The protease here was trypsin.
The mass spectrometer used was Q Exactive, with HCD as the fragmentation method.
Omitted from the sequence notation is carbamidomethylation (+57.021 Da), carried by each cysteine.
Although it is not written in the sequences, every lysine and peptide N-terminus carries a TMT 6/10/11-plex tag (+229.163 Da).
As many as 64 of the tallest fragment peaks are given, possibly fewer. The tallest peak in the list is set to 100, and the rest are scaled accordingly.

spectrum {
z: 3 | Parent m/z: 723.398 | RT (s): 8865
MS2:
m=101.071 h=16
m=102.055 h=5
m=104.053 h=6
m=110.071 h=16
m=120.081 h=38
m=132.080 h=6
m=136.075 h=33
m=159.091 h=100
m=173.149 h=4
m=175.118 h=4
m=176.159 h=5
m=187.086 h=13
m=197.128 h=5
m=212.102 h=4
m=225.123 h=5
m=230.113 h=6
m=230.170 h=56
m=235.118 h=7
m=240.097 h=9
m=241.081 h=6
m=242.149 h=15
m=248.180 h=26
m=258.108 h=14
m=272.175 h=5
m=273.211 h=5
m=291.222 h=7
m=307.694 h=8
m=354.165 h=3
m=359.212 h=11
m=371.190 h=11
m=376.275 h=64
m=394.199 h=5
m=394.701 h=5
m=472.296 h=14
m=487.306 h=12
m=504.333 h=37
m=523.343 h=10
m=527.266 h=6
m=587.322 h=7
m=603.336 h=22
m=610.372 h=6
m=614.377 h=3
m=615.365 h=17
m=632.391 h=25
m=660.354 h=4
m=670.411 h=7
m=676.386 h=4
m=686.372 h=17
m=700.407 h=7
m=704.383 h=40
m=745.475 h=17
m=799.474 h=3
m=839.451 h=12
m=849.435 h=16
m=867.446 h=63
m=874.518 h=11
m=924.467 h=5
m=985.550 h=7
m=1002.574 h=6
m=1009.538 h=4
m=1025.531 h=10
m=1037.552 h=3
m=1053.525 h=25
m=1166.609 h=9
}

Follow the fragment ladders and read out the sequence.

The 3+ precursor ion, m/z 723.398, has neutral mass 2167.172 Da.

We read the y series from the C-terminus, starting from water plus a proton (19.018):
y1 376.275: +357.257 = K(+229.16)
y2 504.333: +128.058 = Q
y3 632.391: +128.058 = Q
y4 745.475: +113.084 = L/I
y5 874.518: +129.043 = E
y6 1002.574: +128.056 = Q
Delta mass, final y ion to intact peptide (MH+): 1165.61 = an unresolved gap

In the b series, reading runs from the N-terminus and begins at a proton (1.007):
b1 359.212: +358.205 = E with the terminal +229.16
b2 472.296: +113.084 = L/I
b3 603.336: +131.040 = M
b4 704.383: +101.047 = T
b5 867.446: +163.063 = Y
b6 1053.525: +186.079 = W
b7 1166.609: +113.084 = L/I

Record: peptide ELMTYWLQELQQK, matched; mass 2167.175 Da, calculated. The ladders do not distinguish L from I.

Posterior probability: 99%
Peak assignments: 101.071 (immonium Q), 102.055 (immonium E), 104.053 (immonium M), 136.075 (immonium Y), 159.091 (immonium W), 230.113 (int QE-CO), 230.170 (tag ion), 240.097 (int QE-H2O), 242.149 (int LQ), 258.108 (int QE), 359.212 (b1), 371.190 (int LQE), 376.275 (y1), 472.296 (b2), 487.306 (y2-NH3), 504.333 (y2), 603.336 (b3), 614.377 (y3-H2O), 615.365 (y3-NH3), 632.391 (y3), 676.386 (a4), 686.372 (b4-H2O), 704.383 (b4), 745.475 (y4), 839.451 (a5), 849.435 (b5-H2O), 867.446 (b5), 874.518 (y5), 985.550 (y6-NH3), 1002.574 (y6), 1025.531 (a6), 1053.525 (b6), 1166.609 (b7)